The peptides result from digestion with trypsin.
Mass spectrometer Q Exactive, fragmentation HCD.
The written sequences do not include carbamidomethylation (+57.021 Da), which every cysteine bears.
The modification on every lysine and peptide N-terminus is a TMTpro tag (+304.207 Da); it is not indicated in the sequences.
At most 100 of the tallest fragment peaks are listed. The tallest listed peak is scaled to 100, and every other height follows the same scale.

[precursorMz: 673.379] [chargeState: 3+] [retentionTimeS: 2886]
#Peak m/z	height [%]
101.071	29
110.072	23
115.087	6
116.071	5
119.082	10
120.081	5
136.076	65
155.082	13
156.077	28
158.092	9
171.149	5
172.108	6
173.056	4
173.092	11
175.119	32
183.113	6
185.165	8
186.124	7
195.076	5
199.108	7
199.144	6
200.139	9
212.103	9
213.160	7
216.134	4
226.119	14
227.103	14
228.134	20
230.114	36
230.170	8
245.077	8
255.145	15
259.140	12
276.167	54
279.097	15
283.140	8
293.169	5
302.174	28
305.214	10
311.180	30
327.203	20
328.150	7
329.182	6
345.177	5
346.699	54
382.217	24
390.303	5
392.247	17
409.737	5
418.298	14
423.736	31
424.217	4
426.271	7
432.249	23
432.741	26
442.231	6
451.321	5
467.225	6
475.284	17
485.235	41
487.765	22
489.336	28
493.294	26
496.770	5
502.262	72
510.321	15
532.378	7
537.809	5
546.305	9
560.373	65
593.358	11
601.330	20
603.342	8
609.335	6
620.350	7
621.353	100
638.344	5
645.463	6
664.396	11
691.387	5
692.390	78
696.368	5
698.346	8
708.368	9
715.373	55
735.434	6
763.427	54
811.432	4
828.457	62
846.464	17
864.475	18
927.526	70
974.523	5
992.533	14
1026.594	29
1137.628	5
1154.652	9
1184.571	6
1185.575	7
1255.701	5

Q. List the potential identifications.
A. STQAATQVVLNVPETR (very strong)

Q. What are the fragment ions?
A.
101.071: Q immonium
155.082: AT-H2O internal
158.092: y1-NH3
171.149: VV-CO internal
173.092: AT internal
175.119: y1
185.165: VL-CO internal
199.108: PE-CO internal
199.144: VV internal
200.139: QV-CO internal
212.103: TQ-H2O internal
213.160: VL internal
227.103: PE internal
228.134: QV internal
230.114: TQ internal
259.140: y2-NH3
276.167: y2
305.214: cleaved tag
327.203: QVV internal
328.150: PET internal
329.182: TQV internal
392.247: b1
426.271: VVLN internal
475.284: b2-H2O
485.235: y4-NH3
493.294: b2
502.262: y4
593.358: a3
601.330: y5
603.342: b3-H2O
621.353: b3
664.396: a4
692.390: b4
698.346: y6-NH3
715.373: y6
735.434: a5
763.427: b5
811.432: y7-NH3
828.457: y7
846.464: b6-H2O
864.475: b6
927.526: y8
974.523: b7-H2O
992.533: b7
1026.594: y9
1137.628: y10-NH3
1154.652: y10
1255.701: y11

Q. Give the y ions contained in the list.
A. y1, y2, y4, y5, y6, y7, y8, y9, y10 and y11.

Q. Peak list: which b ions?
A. b1, b2, b3, b4, b5, b6 and b7.

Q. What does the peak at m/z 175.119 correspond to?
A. At m/z 175.119 the ion is y1, which denotes the last residue (R), charge 1+.